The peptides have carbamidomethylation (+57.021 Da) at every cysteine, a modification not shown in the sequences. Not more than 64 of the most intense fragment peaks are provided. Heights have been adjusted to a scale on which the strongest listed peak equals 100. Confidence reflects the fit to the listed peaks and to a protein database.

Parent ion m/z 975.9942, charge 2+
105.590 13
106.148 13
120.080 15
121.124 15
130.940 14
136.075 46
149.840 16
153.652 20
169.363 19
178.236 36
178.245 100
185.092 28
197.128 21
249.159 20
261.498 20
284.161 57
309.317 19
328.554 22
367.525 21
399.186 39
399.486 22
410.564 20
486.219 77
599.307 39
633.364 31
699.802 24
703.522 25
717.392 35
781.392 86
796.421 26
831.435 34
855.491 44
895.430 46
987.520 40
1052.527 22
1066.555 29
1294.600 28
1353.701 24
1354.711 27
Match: SPVSDISTLGVNPNYLM[Oxidation]K - highly likely, 85%
Theoretical neutral mass: 1949.9768 Da | Mass error: -1.5 ppm | Matched intensity: 43% | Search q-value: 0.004 | Termini: one end was not made by the enzyme | Residues whose order the peaks leave open: S1-P2, S4-D5, S7-V11, P13-K18
Fragment assignments:
imm(Y) 136.075
b2 185.092
b3 284.161
internal PVSD 399.186
b5 486.219
b6 599.307
y6-CH4SO 717.392
y6 781.392
y7-CH4SO 831.435
y7 895.430
y9-CH4SO 987.520

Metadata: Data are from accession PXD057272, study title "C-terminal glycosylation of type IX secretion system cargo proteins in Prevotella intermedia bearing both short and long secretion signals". This sample is of Prevotella intermedia ATCC 25611 = DSM 20706 origin. Experimental condition: strain: ATCC 25611; medium: brain-heart infusion and tryptic soy broth with hemin, vitamin K and cysteine; time: 24 h growth. Protease: trypsin. Acquisition details: instrument Orbitrap Fusion Lumos, fragmentation HCD.